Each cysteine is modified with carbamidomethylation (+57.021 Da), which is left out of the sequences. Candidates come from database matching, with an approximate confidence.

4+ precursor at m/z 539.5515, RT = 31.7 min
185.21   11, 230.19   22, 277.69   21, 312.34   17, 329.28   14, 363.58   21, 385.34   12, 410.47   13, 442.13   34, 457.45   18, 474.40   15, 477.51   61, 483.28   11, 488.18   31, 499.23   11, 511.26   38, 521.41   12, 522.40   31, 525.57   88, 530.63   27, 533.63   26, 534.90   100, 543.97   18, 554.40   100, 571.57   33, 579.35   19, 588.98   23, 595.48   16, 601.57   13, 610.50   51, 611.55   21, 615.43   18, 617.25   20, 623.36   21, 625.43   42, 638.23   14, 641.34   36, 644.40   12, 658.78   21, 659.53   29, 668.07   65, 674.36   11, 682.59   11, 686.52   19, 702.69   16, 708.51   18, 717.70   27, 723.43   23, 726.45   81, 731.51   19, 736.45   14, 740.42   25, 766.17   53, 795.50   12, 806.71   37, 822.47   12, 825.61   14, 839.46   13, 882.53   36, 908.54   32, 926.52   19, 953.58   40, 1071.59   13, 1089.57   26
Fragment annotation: 230.19 is b2; 277.69 is y5++; 329.28 is b3; 457.45 is y4; 477.51 is y10++; 554.40 is y5; 615.43 is y12++; 623.36 is b6-H2O; 625.43 is y6; 641.34 is b6; 658.78 is y13++; 708.51 is y14++ or y7-H2O; 723.43 is b7-NH3; 726.45 is y7; 740.42 is b7; 766.17 is b15++; 806.71 is y16++; 822.47 is b8-NH3; 825.61 is y8; 839.46 is b8; 882.53 is y9; 908.54 is b9-H2O; 926.52 is b9; 953.58 is y10; 1071.59 is b10-H2O; 1089.57 is b10
Best candidate: DNVSKPVVSYIAGVTAPPGKR - secure
Monoisotopic mass: 2154.1797 Da; Share of listed intensity explained: 46%; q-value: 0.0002; Stretches of unproven order: D1-N2, S4-K5, P18-R21

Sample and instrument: Recorded for this sample: run type: fraction series; organism: Candidatus Nanohaloarchaeum antarcticus with Halorubrum lacusprofundi (enrichment co-culture); material: cells (whole cell protein extract); extract: SDS-PAGE gel slice, in-gel trypsin digest; fraction: gel slice below 52 kDa. The digesting enzyme was trypsin. The data come from Orbitrap Fusion Lumos. Fragment m/z values are accurate only to about 0.5.